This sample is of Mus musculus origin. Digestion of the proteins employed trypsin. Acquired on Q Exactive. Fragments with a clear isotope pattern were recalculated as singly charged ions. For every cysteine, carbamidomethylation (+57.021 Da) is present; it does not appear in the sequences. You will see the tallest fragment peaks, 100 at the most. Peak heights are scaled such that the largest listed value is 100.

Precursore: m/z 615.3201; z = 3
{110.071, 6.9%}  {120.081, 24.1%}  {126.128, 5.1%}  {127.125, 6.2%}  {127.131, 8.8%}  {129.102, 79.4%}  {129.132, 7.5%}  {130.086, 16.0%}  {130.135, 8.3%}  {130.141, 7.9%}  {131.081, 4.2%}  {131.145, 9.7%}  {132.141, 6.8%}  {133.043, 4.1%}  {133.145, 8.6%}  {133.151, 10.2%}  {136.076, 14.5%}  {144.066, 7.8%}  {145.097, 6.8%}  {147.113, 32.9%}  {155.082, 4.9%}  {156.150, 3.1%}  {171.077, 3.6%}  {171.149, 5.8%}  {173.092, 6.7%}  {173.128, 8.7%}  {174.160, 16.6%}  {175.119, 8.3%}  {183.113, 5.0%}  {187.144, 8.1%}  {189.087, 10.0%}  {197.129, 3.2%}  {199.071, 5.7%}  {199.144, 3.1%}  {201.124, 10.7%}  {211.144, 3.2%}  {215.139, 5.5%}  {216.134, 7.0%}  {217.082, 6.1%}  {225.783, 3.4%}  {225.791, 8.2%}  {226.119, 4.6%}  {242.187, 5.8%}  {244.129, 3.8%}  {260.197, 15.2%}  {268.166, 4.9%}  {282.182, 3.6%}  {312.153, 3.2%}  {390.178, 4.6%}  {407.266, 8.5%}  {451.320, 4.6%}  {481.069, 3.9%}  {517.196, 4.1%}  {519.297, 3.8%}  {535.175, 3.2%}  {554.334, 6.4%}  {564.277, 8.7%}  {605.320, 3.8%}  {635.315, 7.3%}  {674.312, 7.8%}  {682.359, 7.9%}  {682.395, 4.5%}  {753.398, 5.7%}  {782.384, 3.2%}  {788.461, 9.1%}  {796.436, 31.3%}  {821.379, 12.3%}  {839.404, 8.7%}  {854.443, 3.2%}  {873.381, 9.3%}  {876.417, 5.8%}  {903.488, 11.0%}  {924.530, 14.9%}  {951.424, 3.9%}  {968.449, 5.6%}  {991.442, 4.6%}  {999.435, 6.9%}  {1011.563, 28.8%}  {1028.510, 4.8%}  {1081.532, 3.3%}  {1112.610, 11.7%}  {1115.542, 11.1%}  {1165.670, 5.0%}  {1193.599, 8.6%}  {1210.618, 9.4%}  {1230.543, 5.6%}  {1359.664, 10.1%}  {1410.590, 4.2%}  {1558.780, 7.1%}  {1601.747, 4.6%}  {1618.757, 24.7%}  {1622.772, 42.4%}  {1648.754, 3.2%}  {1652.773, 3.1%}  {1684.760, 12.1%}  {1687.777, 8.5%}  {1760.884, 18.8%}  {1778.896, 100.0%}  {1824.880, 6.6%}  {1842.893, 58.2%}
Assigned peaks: y(1) +K = 147.11 | y(2) +L = 260.20 | y(4) +MQ = 519.30 | y(5) +Y = 682.36 | y(6) +A = 753.40 | y(7) +T = 854.44 | y(9) +SS = 1028.51 | y(10) +S = 1115.54 | y(14) = 1558.78 | b(2) +AT = 173.09 | y(1)-H2O = 129.10 | y(1)-NH3 = 130.09 | y(2)-H2O = 242.19 | b(2)-H2O = 155.08 | b(3)-H2O = 268.17 | a(2) = 145.10 | imm(Y) = 136.08
First choice: ATLTVDKSSSTAYMQLK
Confidence: 90%
Other contenders: nothing close
Mods: none
Elemental formula: C79H134N20O28S
Calculated mass: 1842.9397 Da
Bond coverage: 10 of 16
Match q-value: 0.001